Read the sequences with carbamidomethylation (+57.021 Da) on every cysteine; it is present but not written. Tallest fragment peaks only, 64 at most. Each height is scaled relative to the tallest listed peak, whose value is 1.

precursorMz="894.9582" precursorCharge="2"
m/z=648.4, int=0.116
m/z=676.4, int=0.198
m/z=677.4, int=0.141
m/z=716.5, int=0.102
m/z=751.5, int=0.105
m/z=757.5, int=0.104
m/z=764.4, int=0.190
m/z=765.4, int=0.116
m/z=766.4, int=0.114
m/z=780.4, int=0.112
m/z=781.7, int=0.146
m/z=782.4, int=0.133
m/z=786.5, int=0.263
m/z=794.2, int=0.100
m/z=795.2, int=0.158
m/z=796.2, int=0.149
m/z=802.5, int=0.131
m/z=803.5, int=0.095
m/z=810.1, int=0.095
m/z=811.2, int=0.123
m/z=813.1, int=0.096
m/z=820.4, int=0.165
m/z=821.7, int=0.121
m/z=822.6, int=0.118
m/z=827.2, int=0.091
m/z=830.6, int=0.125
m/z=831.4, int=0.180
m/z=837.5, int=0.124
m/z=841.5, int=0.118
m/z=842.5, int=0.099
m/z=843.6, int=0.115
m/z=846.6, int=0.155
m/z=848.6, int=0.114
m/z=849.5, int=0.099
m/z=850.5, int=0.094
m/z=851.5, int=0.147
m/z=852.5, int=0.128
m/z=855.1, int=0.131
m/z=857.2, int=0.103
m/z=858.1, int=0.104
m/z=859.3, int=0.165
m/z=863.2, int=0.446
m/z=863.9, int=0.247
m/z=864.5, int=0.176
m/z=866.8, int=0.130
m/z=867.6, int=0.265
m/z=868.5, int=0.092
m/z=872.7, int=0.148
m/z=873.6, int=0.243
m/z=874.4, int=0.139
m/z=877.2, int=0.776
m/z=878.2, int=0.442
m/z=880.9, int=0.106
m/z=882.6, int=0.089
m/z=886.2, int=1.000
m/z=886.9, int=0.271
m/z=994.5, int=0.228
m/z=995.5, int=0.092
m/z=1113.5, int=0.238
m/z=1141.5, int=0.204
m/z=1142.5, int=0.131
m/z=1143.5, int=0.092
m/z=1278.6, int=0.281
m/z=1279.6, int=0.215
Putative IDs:
  PAGATIHFSCAPGYVLK 99%
Calculated mass: 1787.9029 Da
Cleavages seen: 5 of 16
Termini: one end was not made by the enzyme
Marked peaks: 886.2: p-H2O²⁺ | 1278.6: y11 | 1113.5: b11 | 994.5: y9 | 1279.6: y11 M+1 | 1141.5: y10 | 676.4: y6 | 846.6: y16²⁺ | 1142.5: y10 M+1 | 648.4: b7 | 995.5: y9 M+1

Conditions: Sample details: run type: standard; material: synthetic tryptic peptide pool. The peptide ions were fragmented by CID; the mass spectrometer was Orbitrap Fusion ETD. Low-resolution MS/MS; allow 0.5 m/z on fragment masses. Origin: chemical peptide synthesis.